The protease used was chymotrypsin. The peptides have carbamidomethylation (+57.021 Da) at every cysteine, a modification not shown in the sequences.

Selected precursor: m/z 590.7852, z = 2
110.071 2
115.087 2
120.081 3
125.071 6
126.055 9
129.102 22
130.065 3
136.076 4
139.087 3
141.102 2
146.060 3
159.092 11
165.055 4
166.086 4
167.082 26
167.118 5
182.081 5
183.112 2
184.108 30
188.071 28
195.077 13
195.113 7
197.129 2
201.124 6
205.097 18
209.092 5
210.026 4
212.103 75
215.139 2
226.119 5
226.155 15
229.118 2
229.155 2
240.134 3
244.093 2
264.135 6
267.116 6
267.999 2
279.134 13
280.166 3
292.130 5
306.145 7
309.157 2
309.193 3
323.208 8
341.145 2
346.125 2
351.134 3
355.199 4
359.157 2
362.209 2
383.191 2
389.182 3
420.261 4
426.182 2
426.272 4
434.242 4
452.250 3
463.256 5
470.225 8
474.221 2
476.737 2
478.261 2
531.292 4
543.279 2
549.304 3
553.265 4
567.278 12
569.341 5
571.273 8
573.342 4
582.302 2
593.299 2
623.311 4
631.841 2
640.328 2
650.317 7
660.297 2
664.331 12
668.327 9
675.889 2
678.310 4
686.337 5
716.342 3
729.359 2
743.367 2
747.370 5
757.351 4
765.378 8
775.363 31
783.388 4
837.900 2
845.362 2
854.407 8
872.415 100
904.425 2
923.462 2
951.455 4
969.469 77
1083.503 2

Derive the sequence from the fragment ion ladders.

The precursor, m/z 590.7852 with charge state 2+, has neutral mass 1179.556 Da.

y series from the C-terminal end, starting value H2O + H+ (19.018):
y1 205.097: +186.079 = W
y2 306.145: +101.048 = T
y ion 678.310: +372.165 = maybe W + W
y ion 775.363: +97.053 = P
y ion 872.415: +97.052 = P
y ion 969.469: +97.054 = P
y ion 1083.503: +114.034 = N
Subtracting the last y ion from MH+: 97.06 = P

From a start of one proton (1.007), the b ions read from the N-terminal end:
b2 212.103: +211.096 = maybe N + P; order not shown
b3 309.157: +97.054 = P

Combined: PNPPP[gap 372.165]TW. These steps give only the mass of each gap.

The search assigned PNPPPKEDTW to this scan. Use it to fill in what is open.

372.165 Da is KED, whose residues add up to 372.164.
The whole peptide comes to 1179.556 Da, against 1179.556 measured.

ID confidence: very high
Peak labels:
205.097: y(1)
306.145: y(2)
678.310: y(5)
775.363: y(6)
872.415: y(7)
969.469: y(8)
1083.503: y(9)
212.103: b(2)
309.157: b(3)
660.297: y(5)-H2O
757.351: y(6)-H2O
854.407: y(7)-H2O
951.455: y(8)-H2O
195.077: b(2)-NH3
292.130: b(3)-NH3
389.182: b(4)-NH3
743.367: b(7)-NH3
184.108: a(2)
167.118: internal PP-CO
195.113: internal PP
226.155: internal PK
323.208: internal PPK
346.125: internal EDT
355.199: internal PKE
420.261: internal PPPK
452.250: internal PPKE
470.225: internal PKED
474.221: internal KEDT
549.304: internal PPPKE
567.278: internal PPKED
571.273: internal PKEDT
664.331: internal PPPKED
668.327: internal PPKEDT
159.092: imm W